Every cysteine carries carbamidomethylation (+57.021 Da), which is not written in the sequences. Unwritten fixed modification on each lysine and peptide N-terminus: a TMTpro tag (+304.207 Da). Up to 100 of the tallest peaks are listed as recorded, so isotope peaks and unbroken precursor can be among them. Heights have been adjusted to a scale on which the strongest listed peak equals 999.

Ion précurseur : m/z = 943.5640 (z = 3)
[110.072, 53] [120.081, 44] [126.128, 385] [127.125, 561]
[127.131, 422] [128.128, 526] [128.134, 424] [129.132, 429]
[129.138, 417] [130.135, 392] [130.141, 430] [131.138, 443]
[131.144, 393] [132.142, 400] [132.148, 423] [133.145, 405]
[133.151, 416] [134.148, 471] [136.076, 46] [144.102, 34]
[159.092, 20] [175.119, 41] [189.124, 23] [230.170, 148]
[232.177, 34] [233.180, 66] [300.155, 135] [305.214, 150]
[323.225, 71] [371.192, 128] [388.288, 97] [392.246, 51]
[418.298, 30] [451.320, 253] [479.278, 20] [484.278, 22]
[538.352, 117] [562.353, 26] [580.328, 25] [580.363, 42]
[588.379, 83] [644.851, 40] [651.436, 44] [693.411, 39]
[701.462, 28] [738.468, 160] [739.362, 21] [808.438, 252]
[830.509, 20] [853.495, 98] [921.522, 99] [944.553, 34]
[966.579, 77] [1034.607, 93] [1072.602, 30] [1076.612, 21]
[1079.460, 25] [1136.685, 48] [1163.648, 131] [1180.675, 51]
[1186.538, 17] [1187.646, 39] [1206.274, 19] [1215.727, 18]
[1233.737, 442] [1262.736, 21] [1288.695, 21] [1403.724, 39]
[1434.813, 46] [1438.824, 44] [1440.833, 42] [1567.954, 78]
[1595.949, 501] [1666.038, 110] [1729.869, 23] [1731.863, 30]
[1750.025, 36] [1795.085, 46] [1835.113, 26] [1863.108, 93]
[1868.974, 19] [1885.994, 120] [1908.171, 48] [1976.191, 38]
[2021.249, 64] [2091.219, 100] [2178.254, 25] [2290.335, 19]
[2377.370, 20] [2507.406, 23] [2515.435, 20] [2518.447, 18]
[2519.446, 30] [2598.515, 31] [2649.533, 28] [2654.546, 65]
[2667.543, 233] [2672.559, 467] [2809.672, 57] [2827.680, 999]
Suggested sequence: SSTLDILEKPGLLDSLSK
Confidence in the match: near certain
Modifications: only the fixed ones; Formula: C108[13C]21H221N23[15N]6O39; Precursor error: -0.9 ppm; Explained intensity: 73%; Cleavages seen: 17 of 17
Peak labels: reporter at 126.128, reporter at 127.125, reporter at 127.131, reporter at 128.128, reporter at 128.134, reporter at 129.132, reporter at 129.138, reporter at 130.135, reporter at 130.141, reporter at 131.138, reporter at 131.144, reporter at 132.142, reporter at 132.148, reporter at 133.145, reporter at 133.151, reporter at 134.148, tag ion at 305.214, b1 at 392.246, y1 at 451.320, b2 at 479.278, y2 at 538.352, internal EK at 562.353, b3 at 580.328, y3 at 651.436, b4 at 693.411, y4 at 738.468, b5 at 808.438, y5 at 853.495, b6 at 921.522, y6 at 966.579, b7 at 1034.607, y8 at 1136.685, b8 at 1163.648, b17-H2O 2+ at 1180.675, y9-H2O at 1215.727, y9 at 1233.737, a9 at 1567.954, b9 at 1595.949, y10 at 1666.038, b11 at 1750.025, y11 at 1795.085, a12 at 1835.113, b12 at 1863.108, y12 at 1908.171, b13 at 1976.191, y13 at 2021.249, b14 at 2091.219, b15 at 2178.254

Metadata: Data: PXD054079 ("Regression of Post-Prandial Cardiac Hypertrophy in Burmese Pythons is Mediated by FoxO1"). The sample was taken from Python bivittatus. Recorded for this sample: material: heart ventricle tissue; mixed: pooled feeding timepoints (TMT multiplex). Peptides were generated by digestion with trypsin. Spectrometer: Q Exactive HF-X. Peaks come from MaxQuant's processed lists, in which most multiply charged fragments are given as 1+.